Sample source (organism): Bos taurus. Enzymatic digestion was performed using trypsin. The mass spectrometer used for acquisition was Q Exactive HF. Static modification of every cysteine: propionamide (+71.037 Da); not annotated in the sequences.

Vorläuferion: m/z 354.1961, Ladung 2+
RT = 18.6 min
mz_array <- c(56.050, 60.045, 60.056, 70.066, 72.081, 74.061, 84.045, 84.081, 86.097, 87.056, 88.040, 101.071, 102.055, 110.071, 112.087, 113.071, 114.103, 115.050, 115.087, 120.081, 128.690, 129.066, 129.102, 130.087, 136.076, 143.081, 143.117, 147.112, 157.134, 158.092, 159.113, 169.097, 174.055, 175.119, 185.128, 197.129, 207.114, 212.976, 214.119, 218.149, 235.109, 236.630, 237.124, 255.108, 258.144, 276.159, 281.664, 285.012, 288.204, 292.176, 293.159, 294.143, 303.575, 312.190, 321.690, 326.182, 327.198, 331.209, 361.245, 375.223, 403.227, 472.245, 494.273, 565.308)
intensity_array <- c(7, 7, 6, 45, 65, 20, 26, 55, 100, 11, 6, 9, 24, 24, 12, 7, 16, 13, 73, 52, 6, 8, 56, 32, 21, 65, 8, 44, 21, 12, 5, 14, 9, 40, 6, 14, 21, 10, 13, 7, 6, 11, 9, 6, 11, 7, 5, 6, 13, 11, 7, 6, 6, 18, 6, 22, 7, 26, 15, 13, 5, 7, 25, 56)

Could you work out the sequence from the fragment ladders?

With a charge of 2+, the precursor at m/z 354.1961 amounts to 706.378 Da as a neutral molecule.

y series from the C-terminal end, starting value H2O + H+ (19.018):
y1 175.119: +156.101 = R
y ion 331.209: +156.090 = perhaps R, or G + V (order unknown)
y ion 494.273: +163.064 = Y
y ion 565.308: +71.035 = A
Last y ion to whole peptide (MH+): 142.08 = tentatively A + A

The b series goes from the N-terminus, and its starting value is a proton (1.007):
b2 143.081: +142.074 = tentatively A + A
b3 214.119: +71.038 = A

The steps fix <142.074>AY<156.090>R, where a mass stands for residues that they leave open.

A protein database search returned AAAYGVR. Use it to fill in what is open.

AA accounts for the 142.074 gap (calc. 142.074).
GV accounts for the 156.090 gap (calc. 156.090).
Peptide mass: 706.376 Da (calculated).

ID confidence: very likely
Fragment matches: 72.081 -> immonium V; 112.087 -> immonium R-NH3; 115.087 -> a2; 136.076 -> immonium Y; 143.081 -> b2; 158.092 -> y1-NH3; 175.119 -> y1; 214.119 -> b3; 331.209 -> y3; 494.273 -> y4; 565.308 -> y5